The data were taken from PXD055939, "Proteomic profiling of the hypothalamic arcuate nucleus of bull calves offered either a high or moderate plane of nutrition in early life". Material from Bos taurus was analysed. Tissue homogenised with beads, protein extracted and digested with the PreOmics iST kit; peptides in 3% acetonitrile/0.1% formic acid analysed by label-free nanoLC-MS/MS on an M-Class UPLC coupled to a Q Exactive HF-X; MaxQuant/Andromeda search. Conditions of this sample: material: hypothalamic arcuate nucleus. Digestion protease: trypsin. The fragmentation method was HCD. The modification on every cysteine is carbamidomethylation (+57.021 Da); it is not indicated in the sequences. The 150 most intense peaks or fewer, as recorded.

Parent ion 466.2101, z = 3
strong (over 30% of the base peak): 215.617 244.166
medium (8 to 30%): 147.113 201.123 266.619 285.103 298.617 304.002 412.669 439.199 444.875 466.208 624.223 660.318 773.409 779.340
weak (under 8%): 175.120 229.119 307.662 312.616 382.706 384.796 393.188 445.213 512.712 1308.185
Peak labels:
147.113  y1 +K
244.166  y2 +P
660.318  y6
773.409  y7 +L
285.103  b2 +M[+15.9949]H
624.223  b5 +DSH
312.616  b5^2
412.669  b7^2 +LS
512.712  b9^2 +AE
444.875  p-64^3
466.208  p^3
445.213  p-64^3 isotope
First choice: M[+15.9949]HDSHLSAEEPK
Probability: 99%
PTMs: oxidation on M1 | Molecular formula: C57H89N17O22S | Calculated monoisotopic mass: 1395.6089 Da | Error: -0.3 ppm | Matched intensity: 43% | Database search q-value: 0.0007 | Source protein: Amino acid transporter (SLC1A2, A0A3Q1MR13) | Location: 29-40 | Organism: Bos taurus | Order not fixed by the main ion series: M1-H2, D3-H5, A8-E9